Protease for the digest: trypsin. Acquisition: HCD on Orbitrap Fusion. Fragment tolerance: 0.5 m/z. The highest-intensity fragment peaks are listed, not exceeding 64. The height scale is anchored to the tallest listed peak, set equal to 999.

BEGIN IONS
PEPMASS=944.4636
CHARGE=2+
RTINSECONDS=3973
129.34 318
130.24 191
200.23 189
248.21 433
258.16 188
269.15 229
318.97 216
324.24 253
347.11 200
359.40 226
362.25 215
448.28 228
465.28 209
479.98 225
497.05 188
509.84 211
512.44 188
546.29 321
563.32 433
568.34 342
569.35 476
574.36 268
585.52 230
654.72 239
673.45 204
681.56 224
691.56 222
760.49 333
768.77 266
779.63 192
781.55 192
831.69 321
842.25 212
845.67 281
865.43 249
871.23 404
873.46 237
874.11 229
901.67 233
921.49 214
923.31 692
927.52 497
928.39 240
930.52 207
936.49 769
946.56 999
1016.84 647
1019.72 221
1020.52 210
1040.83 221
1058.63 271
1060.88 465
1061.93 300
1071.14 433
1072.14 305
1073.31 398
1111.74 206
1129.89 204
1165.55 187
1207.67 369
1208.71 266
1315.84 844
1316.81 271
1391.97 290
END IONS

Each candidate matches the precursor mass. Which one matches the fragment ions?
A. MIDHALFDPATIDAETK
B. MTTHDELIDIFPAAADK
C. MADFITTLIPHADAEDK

A, sequence MIDHALFDPATIDAETK. Matched b and y ions per candidate: 12 for A, 4 for B and 2 for C.

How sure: 99%
Marked peaks:
248.21  y2
563.32  y5
1207.67  y11
568.34  b5
760.49  y7-NH3
546.29  y5-NH3
1208.71  y11 isotope
448.28  y4
1111.74  b10